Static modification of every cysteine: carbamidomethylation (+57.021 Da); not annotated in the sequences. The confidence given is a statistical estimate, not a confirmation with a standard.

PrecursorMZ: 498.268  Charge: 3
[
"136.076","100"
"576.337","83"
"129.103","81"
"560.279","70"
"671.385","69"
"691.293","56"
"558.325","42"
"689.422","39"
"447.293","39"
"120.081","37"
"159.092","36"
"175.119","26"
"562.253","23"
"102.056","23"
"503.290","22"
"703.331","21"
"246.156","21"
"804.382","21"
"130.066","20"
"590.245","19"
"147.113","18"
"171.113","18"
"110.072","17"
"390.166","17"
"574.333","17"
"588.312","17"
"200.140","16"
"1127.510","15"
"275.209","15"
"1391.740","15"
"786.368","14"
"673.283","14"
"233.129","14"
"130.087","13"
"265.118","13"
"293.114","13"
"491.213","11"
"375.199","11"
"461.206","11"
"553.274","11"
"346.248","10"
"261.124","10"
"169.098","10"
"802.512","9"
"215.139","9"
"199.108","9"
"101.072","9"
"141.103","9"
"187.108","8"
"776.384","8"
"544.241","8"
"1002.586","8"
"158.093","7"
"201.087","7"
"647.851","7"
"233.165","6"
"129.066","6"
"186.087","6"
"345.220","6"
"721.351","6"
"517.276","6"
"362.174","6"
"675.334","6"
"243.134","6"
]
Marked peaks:
102.056: imm. E
129.103: y1-H2O
130.087: y1-NH3
136.076: imm. Y
147.113: y1
171.113: a2
199.108: b2
200.140: AK internal
201.087: EA internal
215.139: EL-CO internal
233.129: PY-CO internal
243.134: EL internal
261.124: PY internal
265.118: YE-CO internal
275.209: y2
293.114: YE internal
346.248: y3
362.174: b3
390.166: PYE internal
447.293: y4
461.206: PYEA internal
491.213: b4
544.241: b5-H2O
558.325: y5-H2O
562.253: b5
576.337: y5
590.245: PYEAE internal
647.851: y11^2+
673.283: b6-H2O
689.422: y6
691.293: b6
703.331: PYEAEL internal
776.384: a7
786.368: b7-H2O
802.512: y7
804.382: b7
1002.586: y9
1391.740: y12
Potential peptides:
  TPYEAELIETAKK (confidence 99%)
Formula: C67H109N15O23 | Taxon: Trypanosoma brucei | Measured neutral mass: 1491.782 Da | Residues whose order the peaks leave open: none

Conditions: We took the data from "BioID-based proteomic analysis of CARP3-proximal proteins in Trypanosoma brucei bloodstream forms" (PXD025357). The sample originates from Trypanosoma brucei. Sample conditions: material: cells; time: bloodstream form. The digesting enzyme was trypsin. The mass spectrometer was Q Exactive. Peaks come from MaxQuant's processed lists, in which most multiply charged fragments are given as 1+.